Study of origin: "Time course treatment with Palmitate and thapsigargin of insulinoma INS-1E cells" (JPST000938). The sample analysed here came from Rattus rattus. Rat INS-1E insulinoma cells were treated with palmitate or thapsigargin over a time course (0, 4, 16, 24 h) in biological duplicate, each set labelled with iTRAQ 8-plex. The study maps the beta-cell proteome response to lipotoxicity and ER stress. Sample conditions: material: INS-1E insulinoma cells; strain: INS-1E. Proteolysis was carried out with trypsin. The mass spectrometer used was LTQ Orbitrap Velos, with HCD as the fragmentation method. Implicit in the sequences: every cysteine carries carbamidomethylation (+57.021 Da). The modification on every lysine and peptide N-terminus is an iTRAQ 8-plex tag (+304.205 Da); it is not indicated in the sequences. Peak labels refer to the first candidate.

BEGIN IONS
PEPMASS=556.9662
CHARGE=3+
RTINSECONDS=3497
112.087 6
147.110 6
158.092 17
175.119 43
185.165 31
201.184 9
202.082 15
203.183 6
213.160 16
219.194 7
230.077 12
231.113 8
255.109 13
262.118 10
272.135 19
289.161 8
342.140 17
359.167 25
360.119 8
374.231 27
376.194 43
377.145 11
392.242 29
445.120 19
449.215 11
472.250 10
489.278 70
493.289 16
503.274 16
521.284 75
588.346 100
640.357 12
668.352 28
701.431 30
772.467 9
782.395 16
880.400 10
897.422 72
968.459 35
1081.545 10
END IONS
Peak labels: 112.087 is imm(R-NH3) | 158.092 is y1-NH3+ | 175.119 is y1+ | 185.165 is internal-IV-CO | 202.082 is internal-SN | 213.160 is internal-IV | 230.077 is internal-ND | 262.118 is internal-FN | 272.135 is y2-NH3+ | 289.161 is y2+ | 359.167 is y3-NH3+ | 376.194 is y3+ | 377.145 is internal-FND | 392.242 is b1+ | 472.250 is y4-NH3+ | 489.278 is y4+ | 493.289 is a2+ | 503.274 is b2-H2O+ | 521.284 is b2+ | 588.346 is y5+ | 640.357 is a3+ | 668.352 is b3+ | 701.431 is y6+ | 772.467 is y7+ | 782.395 is b4+ | 880.400 is b5-NH3+ | 897.422 is b5+ | 968.459 is b6+ | 1081.545 is b7+
Leading candidate: SEFNDAIVISNR (firm)
Mods: only the fixed ones; Theoretical neutral mass: 1667.8786 Da; Share of listed intensity explained: 86%; Precursor neutral mass: 1667.877 Da; Order not fixed by the main ion series: none